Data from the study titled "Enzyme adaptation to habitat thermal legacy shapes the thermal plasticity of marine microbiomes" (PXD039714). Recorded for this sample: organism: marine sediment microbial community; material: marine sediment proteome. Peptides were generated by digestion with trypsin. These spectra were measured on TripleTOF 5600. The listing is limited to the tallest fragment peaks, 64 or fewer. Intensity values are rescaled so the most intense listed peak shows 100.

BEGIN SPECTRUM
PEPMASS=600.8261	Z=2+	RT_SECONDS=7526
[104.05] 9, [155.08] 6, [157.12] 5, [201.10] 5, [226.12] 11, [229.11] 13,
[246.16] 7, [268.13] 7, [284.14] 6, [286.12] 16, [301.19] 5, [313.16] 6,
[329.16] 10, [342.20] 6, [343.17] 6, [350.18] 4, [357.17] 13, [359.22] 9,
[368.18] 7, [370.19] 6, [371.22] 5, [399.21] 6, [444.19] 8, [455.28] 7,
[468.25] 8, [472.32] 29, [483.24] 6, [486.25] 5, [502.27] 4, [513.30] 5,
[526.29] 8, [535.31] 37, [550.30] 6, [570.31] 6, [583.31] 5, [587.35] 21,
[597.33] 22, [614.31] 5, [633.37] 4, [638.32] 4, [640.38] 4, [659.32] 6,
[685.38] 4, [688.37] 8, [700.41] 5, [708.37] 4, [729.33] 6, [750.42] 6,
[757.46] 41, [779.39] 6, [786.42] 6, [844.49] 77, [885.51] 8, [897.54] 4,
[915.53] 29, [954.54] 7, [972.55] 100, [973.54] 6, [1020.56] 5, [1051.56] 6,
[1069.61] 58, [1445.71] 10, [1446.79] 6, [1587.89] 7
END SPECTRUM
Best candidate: MPGASGLDLLAR, 0.99
Mods: none | Calculated mass: 1199.6332 Da | Precursor error: +3.7 ppm | Matched intensity: 63% | Backbone bonds with an ion: 8 of 11 | Neutral mass: 1199.638 Da
Labelled peaks: y2 at 246.16 | y4 at 472.32 | y5 at 587.35 | y7 at 757.46 | y8 at 844.49 | y9 at 915.53 | y10 at 972.55 | y11 at 1069.61 | y11(2+) at 535.31 | b3 at 286.12 | b4 at 357.17 | b5 at 444.19 | b8 at 729.33 | y10-H2O at 954.54 | y11-H2O(2+) at 526.29 | a4 at 329.16 | internal PG at 155.08 | internal PGA at 226.12 | immonium M at 104.05